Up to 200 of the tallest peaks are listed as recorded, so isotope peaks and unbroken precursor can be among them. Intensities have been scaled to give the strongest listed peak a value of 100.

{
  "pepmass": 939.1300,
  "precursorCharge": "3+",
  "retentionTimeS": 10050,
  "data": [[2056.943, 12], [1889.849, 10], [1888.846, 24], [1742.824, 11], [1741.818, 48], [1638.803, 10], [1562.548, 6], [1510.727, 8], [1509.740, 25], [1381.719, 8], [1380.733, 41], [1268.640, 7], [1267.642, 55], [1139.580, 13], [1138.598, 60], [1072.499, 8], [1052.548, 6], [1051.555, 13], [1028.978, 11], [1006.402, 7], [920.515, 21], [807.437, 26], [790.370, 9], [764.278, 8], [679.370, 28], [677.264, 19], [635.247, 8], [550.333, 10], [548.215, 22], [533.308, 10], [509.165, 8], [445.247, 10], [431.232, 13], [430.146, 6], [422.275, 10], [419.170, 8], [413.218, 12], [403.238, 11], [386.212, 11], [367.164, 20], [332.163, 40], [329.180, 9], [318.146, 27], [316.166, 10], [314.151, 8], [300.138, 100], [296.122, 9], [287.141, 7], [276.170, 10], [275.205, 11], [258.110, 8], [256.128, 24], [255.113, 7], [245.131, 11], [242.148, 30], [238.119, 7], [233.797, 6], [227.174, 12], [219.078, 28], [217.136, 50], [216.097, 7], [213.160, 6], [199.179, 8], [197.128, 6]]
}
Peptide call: VSMILQSPAFCEELESMIQEQFKK
Match confidence: confident, 99%
Alternative assignments: none
Mods: none | Monoisotopic mass: 2814.3642 Da | Error: +1.4 ppm | Intensity explained: 85% | Source protein: Class II aldolase/adducin N-terminal domain-containing protein (ADD1, A0ABI7ZVS1) | Position in protein: 58-81 | Neutral mass: 2814.368 Da | Order taken from the database: V1-M3, L5-Q6, P8-A9
Peak assignments: 199.179 = internal IL-CO, 216.097 = internal QS, 217.136 = internal MI-CO, 219.078 = internal SM, 227.174 = internal IL, 238.119 = internal SPA-H2O, 242.148 = internal LQ, 245.131 = internal MI, 256.128 = internal SPA, 258.110 = internal QE, 275.205 = y2, 276.170 = internal FK, 300.138 = b3-H2O, 314.151 = internal SMI-H2O, 316.166 = internal PAF, 318.146 = b3, 329.180 = internal LQS, 332.163 = internal SMI, 403.238 = a4, 413.218 = b4-H2O, 419.170 = internal PAFC, 422.275 = y3, 431.232 = b4, 445.247 = internal SMIL, 509.165 = internal FCEE, 533.308 = y4-NH3, 548.215 = internal PAFCE, 550.333 = y4, 679.370 = y5, 807.437 = y6, 920.515 = y7, 1028.978 = y17++, 1051.555 = y8, 1072.499 = y18++, 1138.598 = y9, 1267.642 = y10, 1268.640 = y10 isotope, 1380.733 = y11, 1509.740 = y12, 1638.803 = y13, 1741.818 = y14, 1742.824 = y14 isotope, 1888.846 = y15, 1889.849 = y15 isotope, 2056.943 = y17

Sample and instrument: The sample analysed here came from Felis catus. Digestion: trypsin. Spectra were acquired by HCD fragmentation; the instrument was Q Exactive HF.